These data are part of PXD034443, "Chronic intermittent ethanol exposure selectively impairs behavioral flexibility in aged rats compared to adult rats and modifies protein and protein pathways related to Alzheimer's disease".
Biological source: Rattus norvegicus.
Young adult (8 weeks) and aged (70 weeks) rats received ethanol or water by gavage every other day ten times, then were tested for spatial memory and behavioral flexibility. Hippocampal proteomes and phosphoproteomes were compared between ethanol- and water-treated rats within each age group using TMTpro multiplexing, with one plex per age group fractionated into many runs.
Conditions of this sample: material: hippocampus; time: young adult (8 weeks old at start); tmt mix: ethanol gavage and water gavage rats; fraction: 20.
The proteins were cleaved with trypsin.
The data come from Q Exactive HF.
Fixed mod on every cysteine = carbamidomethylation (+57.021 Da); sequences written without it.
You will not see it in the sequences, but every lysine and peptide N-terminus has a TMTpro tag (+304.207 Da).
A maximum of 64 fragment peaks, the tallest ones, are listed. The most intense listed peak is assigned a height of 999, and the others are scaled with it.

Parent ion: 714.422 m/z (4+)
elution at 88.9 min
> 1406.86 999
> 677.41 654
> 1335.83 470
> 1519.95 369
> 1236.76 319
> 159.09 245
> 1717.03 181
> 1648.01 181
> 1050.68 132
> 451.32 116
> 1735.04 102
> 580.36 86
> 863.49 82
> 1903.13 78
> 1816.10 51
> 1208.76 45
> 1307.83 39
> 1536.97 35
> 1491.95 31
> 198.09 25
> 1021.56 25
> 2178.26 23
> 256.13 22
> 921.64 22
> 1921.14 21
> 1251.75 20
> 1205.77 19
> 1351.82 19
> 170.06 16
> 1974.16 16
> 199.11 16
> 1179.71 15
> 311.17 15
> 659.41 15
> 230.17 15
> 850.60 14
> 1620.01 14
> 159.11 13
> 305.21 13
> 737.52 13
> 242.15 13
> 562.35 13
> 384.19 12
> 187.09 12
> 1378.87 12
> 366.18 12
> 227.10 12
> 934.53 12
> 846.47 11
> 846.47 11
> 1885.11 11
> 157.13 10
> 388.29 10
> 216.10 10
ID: KLAEWVAIQSVSAWPEK (confidence 99%)
PTMs: only the fixed ones | Elemental formula: C115[13C]21H215N25[15N]6O34 | Monoisotopic mass: 2853.6574 Da | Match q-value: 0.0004 | Source protein: Cytosolic non-specific dipeptidase (Cndp2, Q6Q0N1) | Residues: 21-37 | Organism: Rattus norvegicus | Observed mass: 2853.659 Da
Fragment ions: y(1) (451.32) | y(2) (580.36) | y(3) (677.41) | y(4) (863.49) | y(5) (934.53) | y(6) (1021.56) | b(1) (737.52) | b(2) (850.60) | b(3) (921.64) | b(4) (1050.68) | b(5) (1236.76) | b(6) (1335.83) | b(7) (1406.86) | b(8) (1519.95) | b(9) (1648.01) | b(10) (1735.04) | b(12) (1921.14) | b(14) (2178.26) | y(2)-H2O (562.35) | y(3)-H2O (659.41) | y(4)-NH3 (846.47) | b(10)-H2O (1717.03) | b(11)-H2O (1816.10) | b(12)-H2O (1903.13) | b(13)-H2O (1974.16) | a(5) (1208.76) | a(6) (1307.83) | a(7) (1378.87) | a(8) (1491.95) | a(9) (1620.01) | internal QS-H2O (198.09) | internal PE-CO (199.11) | internal QS (216.10) | internal PE (227.10) | internal IQ (242.15) | Imm-W (159.09) | cleaved tag (305.21)